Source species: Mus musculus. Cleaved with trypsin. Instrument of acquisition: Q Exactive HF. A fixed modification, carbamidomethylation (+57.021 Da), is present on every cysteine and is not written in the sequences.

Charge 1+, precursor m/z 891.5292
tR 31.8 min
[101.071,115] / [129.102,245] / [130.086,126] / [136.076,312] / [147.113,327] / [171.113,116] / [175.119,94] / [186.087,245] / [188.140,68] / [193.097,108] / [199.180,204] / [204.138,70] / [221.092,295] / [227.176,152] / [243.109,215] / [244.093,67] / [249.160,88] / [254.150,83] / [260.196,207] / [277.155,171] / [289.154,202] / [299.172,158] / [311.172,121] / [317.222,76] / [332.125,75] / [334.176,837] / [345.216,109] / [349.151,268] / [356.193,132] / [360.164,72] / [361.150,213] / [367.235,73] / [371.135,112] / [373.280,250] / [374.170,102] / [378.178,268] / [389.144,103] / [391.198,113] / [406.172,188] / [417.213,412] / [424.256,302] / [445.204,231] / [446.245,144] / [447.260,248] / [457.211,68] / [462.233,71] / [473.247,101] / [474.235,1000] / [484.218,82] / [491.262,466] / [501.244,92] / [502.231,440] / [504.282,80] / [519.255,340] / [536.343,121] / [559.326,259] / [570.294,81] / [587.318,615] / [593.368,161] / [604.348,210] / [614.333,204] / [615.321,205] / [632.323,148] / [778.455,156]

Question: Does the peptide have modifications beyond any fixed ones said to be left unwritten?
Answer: Nope.

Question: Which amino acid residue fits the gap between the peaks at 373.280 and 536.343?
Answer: That is a gap of 163.063, so it matches tyrosine (Y) (residue mass 163.063).

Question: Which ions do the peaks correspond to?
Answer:
| m/z | ion |
|---|---|
| 101.07 | imm. Q |
| 129.10 | y1-H2O |
| 136.08 | imm. Y |
| 147.11 | y1 |
| 171.11 | b2 |
| 243.11 | int GQG |
| 260.20 | y2 |
| 299.17 | b3 |
| 334.18 | int GYL |
| 349.15 | int QGY |
| 356.19 | b4 |
| 373.28 | y3 |
| 406.17 | int GQGY |
| 447.26 | int GYLI |
| 462.23 | int QGYL |
| 491.26 | a5 |
| 501.24 | b5-H2O |
| 502.23 | b5-NH3 |
| 519.26 | b5 |
| 536.34 | y4 |
| 593.37 | y5 |
| 614.33 | b6-H2O |

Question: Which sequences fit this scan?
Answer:
1. IGQGYLIK	high

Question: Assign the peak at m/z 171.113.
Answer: The ion at m/z 171.113 is b2, corresponding to the first 2 residues (IG), charge 1+.

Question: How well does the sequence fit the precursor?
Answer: Against the calculated m/z of 891.5298, the error is -0.7 ppm.

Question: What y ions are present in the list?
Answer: y1, y2, y3, y4 and y5.